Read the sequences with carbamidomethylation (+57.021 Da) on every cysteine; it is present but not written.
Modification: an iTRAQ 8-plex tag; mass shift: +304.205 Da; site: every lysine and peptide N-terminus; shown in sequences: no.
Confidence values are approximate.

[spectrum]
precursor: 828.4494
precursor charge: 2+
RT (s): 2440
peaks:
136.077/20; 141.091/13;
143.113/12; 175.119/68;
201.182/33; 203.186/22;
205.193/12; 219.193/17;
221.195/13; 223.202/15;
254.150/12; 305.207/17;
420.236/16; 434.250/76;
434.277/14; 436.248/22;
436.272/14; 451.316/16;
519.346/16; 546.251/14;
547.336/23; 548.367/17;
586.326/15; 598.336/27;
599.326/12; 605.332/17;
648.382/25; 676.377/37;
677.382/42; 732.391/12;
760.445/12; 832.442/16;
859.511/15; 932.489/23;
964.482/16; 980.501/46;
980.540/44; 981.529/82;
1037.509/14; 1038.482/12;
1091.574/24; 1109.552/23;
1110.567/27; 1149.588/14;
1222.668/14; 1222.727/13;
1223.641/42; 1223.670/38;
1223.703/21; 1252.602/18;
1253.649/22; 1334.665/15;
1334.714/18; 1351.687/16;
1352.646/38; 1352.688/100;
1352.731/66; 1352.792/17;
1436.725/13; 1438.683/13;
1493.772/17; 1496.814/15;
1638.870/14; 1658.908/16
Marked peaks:
175.119,y1
598.336,y4
980.501,y8
1109.552,y9
1222.668,y10
434.250,b1
547.336,b2
676.377,b3
519.346,a2
648.382,a3
254.150,int PGV
546.251,int PGVEY
136.077,imm Y
Sequence: ELEPGVEYFIR
Estimated confidence: very high, 99%
PTMs: only the fixed ones
Formula: C70[13C]7H118N17[15N]O22
Theoretical neutral mass: 1654.8873 Da
Precursor error: -1.9 ppm
Backbone bonds with an ion: 5 of 10
Protein match: Tenascin C (TNC, A0ABI7X4E5)
Location: 681-691
Organism: Felis catus
Residues whose order the peaks leave open: P4-E7, Y8-I10

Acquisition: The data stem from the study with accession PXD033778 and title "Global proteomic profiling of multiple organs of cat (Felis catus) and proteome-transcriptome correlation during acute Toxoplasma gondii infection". Source organism: Felis catus. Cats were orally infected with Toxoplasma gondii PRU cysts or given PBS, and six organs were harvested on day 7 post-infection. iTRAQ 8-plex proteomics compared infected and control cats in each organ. Sample conditions: time: 7 days post-infection. The peptides come from proteins digested with trypsin. The instrument in this experiment was TripleTOF 5600.